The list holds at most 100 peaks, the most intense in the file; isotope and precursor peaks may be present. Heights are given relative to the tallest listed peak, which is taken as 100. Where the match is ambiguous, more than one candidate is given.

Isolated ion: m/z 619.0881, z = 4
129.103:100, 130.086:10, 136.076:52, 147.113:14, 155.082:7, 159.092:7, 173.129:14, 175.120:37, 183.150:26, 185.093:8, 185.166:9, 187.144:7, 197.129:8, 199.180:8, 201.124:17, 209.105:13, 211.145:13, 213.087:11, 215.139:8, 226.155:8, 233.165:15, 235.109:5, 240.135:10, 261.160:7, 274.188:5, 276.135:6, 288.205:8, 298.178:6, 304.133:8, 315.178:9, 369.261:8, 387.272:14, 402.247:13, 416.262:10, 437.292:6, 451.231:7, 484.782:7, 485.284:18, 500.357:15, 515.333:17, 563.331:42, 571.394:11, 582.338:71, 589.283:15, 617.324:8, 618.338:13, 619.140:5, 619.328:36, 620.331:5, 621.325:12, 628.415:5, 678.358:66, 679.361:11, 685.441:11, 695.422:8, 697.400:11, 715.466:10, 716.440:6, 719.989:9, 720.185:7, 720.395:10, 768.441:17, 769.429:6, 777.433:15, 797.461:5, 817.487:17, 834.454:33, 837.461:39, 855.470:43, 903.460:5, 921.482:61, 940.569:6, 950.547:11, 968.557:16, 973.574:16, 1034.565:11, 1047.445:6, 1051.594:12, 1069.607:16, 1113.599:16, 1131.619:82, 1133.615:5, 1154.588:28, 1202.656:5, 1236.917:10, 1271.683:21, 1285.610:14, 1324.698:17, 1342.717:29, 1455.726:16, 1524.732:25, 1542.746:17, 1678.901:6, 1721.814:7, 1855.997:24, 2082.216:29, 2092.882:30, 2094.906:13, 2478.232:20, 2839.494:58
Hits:
1. VLRPGSSASLTCVAPLSGVDFQLR | secure
Modifications: none | Monoisotopic mass: 2472.3159 Da | Precursor error: +3.0 ppm | Bond coverage: 17 of 23 | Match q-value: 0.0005
Ion assignments:
155.08: internal PG
173.13: internal SL-CO
175.12: y1
183.15: internal PL-CO
185.17: a2
187.14: internal LT-CO
197.13: internal LT-H2O
201.12: internal SL
211.15: internal PL
215.14: internal LT
276.14: internal FQ
288.21: y2
298.18: internal PLS
304.13: internal TCV
369.26: b3
416.26: y3
484.78: b10²⁺
563.33: y4
678.36: y5
679.36: y5+i
697.40: b7
720.40: b15²⁺
768.44: b8
777.43: y6
834.45: y7
837.46: b9-H2O
855.47: b9
903.46: y8-H2O
921.48: y8
950.55: b10-H2O
968.56: b10
1034.57: y9
1051.59: b11-H2O
1069.61: b11
1113.60: y10-H2O
1131.62: y10
1154.59: b12-H2O
1202.66: y11
1271.68: b13
1324.70: b14-H2O
1342.72: b14
1678.90: b18-H2O
Further peaks fit a co-eluting peptide: QNCDQFEKLGEYGFQNALIVR (4+, m/z 618.81): y2 274.19, y3 387.27, y4 500.36, y5 571.39, y6 685.44

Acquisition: The protein sample was treated with trypsin for digestion. Run on Q Exactive.